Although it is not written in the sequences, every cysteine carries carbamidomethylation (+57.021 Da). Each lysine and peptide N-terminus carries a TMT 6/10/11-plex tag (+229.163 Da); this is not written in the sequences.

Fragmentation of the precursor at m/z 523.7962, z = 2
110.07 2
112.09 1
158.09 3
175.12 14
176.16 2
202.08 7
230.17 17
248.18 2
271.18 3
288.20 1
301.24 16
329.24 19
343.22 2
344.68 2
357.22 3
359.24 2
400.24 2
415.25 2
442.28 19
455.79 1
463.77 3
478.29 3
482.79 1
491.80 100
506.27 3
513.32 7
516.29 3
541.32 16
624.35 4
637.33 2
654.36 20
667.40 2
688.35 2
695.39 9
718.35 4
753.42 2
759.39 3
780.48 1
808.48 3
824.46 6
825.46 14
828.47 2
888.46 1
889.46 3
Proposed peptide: VPDM[Oxidation]AIR
Conf.: very high
Alternative assignments: none in contention
Modified residues: oxidation on M4
Monoisotopic mass: 1045.5793 Da
Error: -1.4 ppm
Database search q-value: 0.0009
Measured neutral mass: 1045.578 Da
Assigned peaks:
112.09	imm. R-17
158.09	y1-17
175.12	y1
230.17	tag ion
271.18	y2-17
288.20	y2
301.24	a1
329.24	b1
359.24	y3
442.28	y4-64
491.80	prec-64^2+
506.27	y4
513.32	a3
541.32	b3
624.35	b4-64
654.36	y6-64
688.35	b4
695.39	b5-64
718.35	y6
759.39	b5
808.48	b6-64

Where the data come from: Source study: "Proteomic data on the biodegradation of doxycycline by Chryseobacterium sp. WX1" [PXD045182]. The sample is from Chryseobacterium sp. P567. Conditions of this sample: strain: WX1; material: cells; time: 24 h; medium: doxycycline degradation medium. Proteolysis was carried out with trypsin. These are HCD spectra acquired on Orbitrap Exploris 480.